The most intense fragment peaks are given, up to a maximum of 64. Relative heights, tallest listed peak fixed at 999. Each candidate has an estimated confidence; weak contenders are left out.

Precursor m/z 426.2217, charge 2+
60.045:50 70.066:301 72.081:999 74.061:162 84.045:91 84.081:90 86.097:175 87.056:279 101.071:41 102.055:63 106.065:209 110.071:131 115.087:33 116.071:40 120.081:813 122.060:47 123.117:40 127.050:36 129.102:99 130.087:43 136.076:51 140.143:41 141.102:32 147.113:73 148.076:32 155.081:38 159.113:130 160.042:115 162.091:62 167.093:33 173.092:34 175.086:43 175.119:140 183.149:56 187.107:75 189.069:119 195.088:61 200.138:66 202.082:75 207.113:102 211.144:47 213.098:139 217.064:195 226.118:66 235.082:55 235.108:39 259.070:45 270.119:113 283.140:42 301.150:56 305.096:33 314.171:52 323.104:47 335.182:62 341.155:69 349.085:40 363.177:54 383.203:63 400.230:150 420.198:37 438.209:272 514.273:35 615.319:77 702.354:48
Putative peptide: VSNLPAGHG
Match confidence: very likely, 90%
Molecular formula: C36H58N12O12
Calculated mass: 850.4297 Da
Precursor error: -1.0 ppm
Explained intensity: 43%
Species: Mycolicibacterium smegmatis
Precursor neutral mass: 850.429 Da
Order taken from the database: V1-S2, H8-G9
What each peak is: imm(S) (60.05), imm(P) (70.07), imm(V) (72.08), imm(L/I) (86.10), imm(N) (87.06), imm(H) (110.07), a2 (159.11), b2 (187.11), y2-H2O (195.09), y2 (213.10), int. PAG (226.12), y3 (270.12), b3-H2O (283.14), b3 (301.15), y4 (341.16), int. PAGH (363.18), y5 (438.21)

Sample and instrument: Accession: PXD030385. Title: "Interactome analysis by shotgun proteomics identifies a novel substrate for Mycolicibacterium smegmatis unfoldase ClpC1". Biological source: Mycolicibacterium smegmatis MC2 155. The peptides result from digestion with trypsin. What were the spectra measured on? Q Exactive.